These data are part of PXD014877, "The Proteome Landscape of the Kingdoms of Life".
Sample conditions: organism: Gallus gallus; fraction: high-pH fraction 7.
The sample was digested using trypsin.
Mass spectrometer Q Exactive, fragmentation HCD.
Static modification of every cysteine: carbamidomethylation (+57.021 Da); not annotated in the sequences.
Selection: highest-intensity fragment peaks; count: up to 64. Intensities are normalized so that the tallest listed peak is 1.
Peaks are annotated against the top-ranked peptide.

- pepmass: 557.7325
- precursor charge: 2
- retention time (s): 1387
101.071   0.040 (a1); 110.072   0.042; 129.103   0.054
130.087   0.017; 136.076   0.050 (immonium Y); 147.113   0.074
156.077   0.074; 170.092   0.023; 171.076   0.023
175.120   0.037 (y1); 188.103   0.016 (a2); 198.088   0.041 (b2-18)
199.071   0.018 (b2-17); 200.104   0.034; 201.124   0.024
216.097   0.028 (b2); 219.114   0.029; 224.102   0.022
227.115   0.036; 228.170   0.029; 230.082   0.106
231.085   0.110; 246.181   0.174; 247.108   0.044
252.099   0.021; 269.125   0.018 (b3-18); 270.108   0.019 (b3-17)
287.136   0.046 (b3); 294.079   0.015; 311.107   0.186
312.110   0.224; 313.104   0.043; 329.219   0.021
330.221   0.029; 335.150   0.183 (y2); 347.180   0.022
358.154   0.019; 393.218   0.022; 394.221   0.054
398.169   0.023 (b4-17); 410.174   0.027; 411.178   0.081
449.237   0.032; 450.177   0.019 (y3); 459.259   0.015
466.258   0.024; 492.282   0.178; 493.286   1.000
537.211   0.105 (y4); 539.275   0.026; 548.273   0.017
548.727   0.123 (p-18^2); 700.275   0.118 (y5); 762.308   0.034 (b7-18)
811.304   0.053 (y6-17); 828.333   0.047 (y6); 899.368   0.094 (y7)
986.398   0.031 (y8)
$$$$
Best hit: QSAQYSDCR (confidence 0.99)
Elemental formula: C43H67N15O18S
Calculated mass: 1113.4509 Da
Error: -0.4 ppm
Explained intensity: 28%
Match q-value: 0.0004
Protein's organism: Gallus gallus
Measured neutral mass: 1113.450 Da